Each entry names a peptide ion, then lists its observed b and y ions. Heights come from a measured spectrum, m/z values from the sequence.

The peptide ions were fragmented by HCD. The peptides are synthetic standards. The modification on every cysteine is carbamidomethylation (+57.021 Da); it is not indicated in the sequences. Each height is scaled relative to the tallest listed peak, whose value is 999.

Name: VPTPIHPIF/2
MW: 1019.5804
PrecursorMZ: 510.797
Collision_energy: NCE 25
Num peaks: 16
166.0863 130 y1
197.1284 150 b2
279.1703 30 y2
298.1761 100 b3
362.2130 70 y6++
371.7159 30 b7++
376.2231 170 y3
412.7369 60 y7++
428.2580 210 b8++
461.2633 999 y8++
513.2820 20 y4
645.3719 120 b6
723.4188 460 y6
824.4665 310 y7
855.5087 20 b8
921.5193 150 y8

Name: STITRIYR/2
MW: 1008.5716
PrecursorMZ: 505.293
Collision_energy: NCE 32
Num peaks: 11
175.1190 999 y1
189.0870 578 b2
338.1823 187 y2
354.7112 78 y5++
411.2532 140 y6++
451.2664 312 y3
461.7771 47 y7++
559.3198 219 b5
672.4039 203 b6
708.4152 94 y5
835.4672 484 b7

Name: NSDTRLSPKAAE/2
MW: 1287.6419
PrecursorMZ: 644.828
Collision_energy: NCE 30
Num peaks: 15
148.0604 158 y1
202.0822 158 b2
219.0975 105 y2
290.1347 105 y3
317.1092 53 b3
486.7773 421 y9++
500.2645 210 b9++
515.2824 263 y5
535.7831 999 b10++
544.2908 263 y10++
571.3016 631 b11++
587.8068 105 y11++
774.3741 579 b7
999.5218 315 b9
1070.5588 105 b10

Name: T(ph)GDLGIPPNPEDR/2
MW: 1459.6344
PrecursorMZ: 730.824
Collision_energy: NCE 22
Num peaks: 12
175.1190 10 y1
354.0697 40 b3
412.6985 40 y7++
467.1537 20 b4
516.2413 30 y4
524.1752 150 b5
637.2593 330 b6
727.3369 20 y6
824.3897 999 y7
937.4738 30 y8
994.4952 60 y9
1107.5793 10 y10

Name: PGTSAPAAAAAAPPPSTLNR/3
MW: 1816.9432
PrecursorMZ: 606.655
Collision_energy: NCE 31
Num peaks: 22
155.0815 30 b2
175.1190 60 y1
256.1292 20 b3
344.1928 70 y6++
392.7192 480 y7++
414.1983 60 b5
441.2456 669 y8++
476.7642 20 y9++
511.2511 10 b6
582.2882 60 b7
583.3198 20 y12++
590.3256 20 y5
653.3253 200 b8
687.3784 270 y6
724.3624 280 b9
784.4312 300 y7
795.3995 250 b10
866.4366 130 b11
881.4839 999 y8
937.4738 70 b12
952.5211 110 y9
1023.5582 50 y10

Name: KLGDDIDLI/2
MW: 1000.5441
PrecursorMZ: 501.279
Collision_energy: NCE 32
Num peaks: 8
132.1019 410 y1
242.1863 40 b2
245.1860 230 y2
414.2347 60 b4
529.2617 190 b5
642.3457 190 b6
757.3727 999 b7
870.4567 340 b8

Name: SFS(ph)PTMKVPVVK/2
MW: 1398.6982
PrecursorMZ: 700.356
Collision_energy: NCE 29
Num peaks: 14
147.1128 579 y1
235.1077 270 b2
246.1812 390 y2
402.1061 190 b3
442.3024 709 y4
499.8070 999 y9++
541.3708 230 y5
583.3062 230 y10++
669.4658 190 y6
800.5063 130 y7
958.4104 340 b8
998.6067 799 y9
1154.5316 160 b10
1253.6000 150 b11

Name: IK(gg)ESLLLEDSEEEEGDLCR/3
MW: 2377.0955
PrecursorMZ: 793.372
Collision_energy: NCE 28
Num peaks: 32
175.1190 110 y1
335.1496 270 y2
356.2292 80 b2
399.7396 40 b6++
448.2337 350 y3
456.2816 60 b7++
485.2718 70 b3
520.8030 60 b8++
563.2606 200 y4
572.3038 100 b4
578.3164 50 b9++
612.2458 20 y10++
620.2820 959 y5
621.8325 70 b10++
685.3879 410 b5
734.2806 20 y12++
749.3246 759 y6
750.8751 40 b12++
790.8227 20 y13++
798.4720 999 b6
878.3672 719 y7
911.5560 519 b7
1007.4099 729 y8
1040.5986 190 b8
1136.4524 210 y9
1155.6256 100 b9
1223.4845 200 y10
1242.6576 60 b10
1338.5115 220 y11
1371.7002 70 b11
1467.5540 90 y12
1500.7428 40 b12

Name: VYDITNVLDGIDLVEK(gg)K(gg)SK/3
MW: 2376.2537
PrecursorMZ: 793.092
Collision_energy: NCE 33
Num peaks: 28
147.1128 110 y1
234.1448 200 y2
263.1390 350 b2
378.1660 999 b3
476.2827 250 y3
491.2500 60 b4
587.8250 50 y8++
592.2977 60 b5
672.8777 110 y10++
706.3406 80 b6
718.4206 330 y4
730.3912 120 y11++
786.9332 160 y12++
805.4091 100 b7
836.4674 80 y13++
847.4632 619 y5
893.4889 110 y14++
944.0128 270 y15++
946.5316 589 y6
1000.5547 110 y16++
1058.0682 110 y17++
1059.6157 260 y7
1139.5999 60 y18++
1174.6426 679 y8
1287.7267 90 y9
1344.7482 350 y10
1459.7751 380 y11
1572.8591 300 y12

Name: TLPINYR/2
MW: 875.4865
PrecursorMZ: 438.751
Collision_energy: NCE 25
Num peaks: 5
215.1390 130 b2
331.6847 999 y5++
452.2252 100 y3
565.3093 60 y4
662.3621 679 y5

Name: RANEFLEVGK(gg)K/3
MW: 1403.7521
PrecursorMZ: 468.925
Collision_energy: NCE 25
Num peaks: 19
147.1128 20 y1
236.1192 30 b4++
273.1739 80 y4++
309.6534 110 b5++
337.6952 20 y5++
342.1884 30 b3
366.1954 90 b6++
389.2507 90 y2
394.2372 50 y6++
430.7167 50 b7++
446.2722 569 y3
471.2310 679 b4
480.2509 10 b8++
545.3406 599 y4
618.2994 999 b5
674.3832 659 y5
731.3835 420 b6
787.4672 170 y6
860.4261 370 b7

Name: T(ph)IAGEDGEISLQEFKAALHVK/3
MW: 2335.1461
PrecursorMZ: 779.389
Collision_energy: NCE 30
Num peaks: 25
147.1128 40 y1
246.1812 40 y2
295.1053 80 b2
366.1425 50 b3
383.2401 70 y3
457.2845 20 y8++
496.3242 40 y4
521.8058 20 y9++
567.3613 20 y5
638.3984 60 y6
685.8932 170 y12++
742.4352 160 y13++
766.4934 30 y7
806.9565 60 y14++
835.4672 320 y15++
892.9807 450 y16++
913.5618 40 y8
957.5020 130 y17++
986.0128 709 y18++
1021.5313 999 y19++
1042.6044 60 y9
1078.0734 150 y20++
1170.6630 70 y10
1370.7791 70 y12
1483.8632 20 y13

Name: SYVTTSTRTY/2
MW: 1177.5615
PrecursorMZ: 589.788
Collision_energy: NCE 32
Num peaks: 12
182.0812 20 y1
251.1026 629 b2
283.1288 20 y2
350.1711 80 b3
439.2299 20 y3
451.2187 20 b4
540.2776 70 y4
627.3097 240 y5
728.3574 420 y6
829.4050 999 y7
896.4472 20 b8
928.4734 509 y8